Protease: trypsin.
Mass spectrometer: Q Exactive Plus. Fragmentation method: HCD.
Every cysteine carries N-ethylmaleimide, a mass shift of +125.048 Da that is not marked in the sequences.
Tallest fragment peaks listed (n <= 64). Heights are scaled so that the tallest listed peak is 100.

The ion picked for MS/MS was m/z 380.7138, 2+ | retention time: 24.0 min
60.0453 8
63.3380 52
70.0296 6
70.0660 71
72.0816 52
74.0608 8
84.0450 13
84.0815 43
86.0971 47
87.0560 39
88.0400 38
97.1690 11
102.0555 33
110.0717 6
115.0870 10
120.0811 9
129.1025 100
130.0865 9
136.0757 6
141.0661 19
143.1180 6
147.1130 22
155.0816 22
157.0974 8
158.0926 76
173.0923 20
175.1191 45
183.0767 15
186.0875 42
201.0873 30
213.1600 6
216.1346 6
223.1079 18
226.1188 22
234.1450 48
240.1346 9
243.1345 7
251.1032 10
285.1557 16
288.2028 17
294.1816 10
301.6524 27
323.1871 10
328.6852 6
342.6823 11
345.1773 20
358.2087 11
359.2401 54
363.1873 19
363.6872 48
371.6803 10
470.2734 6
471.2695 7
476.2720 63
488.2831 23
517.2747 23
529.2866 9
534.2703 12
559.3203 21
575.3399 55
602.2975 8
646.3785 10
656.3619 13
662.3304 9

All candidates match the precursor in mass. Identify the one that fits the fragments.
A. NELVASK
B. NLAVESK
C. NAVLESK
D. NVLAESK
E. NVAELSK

C, NAVLESK. Totals of matched b and y ions: 3 for A, 4 for B, 8 for C, 4 for D and 5 for E.

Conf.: 99%
Ion assignments: 60.0453 (Imm-S); 72.0816 (Imm-V); 84.0450 (Imm-E-H2O); 84.0815 (Imm-K-NH3); 86.0971 (Imm-L/I); 87.0560 (a1); 102.0555 (Imm-E); 129.1025 (y1-H2O); 130.0865 (y1-NH3); 147.1130 (y1); 158.0926 (a2); 186.0875 (b2); 216.1346 (y2-H2O); 234.1450 (y2); 285.1557 (b3); 345.1773 (y3-H2O); 363.1873 (y3); 476.2720 (y4); 575.3399 (y5); 646.3785 (y6)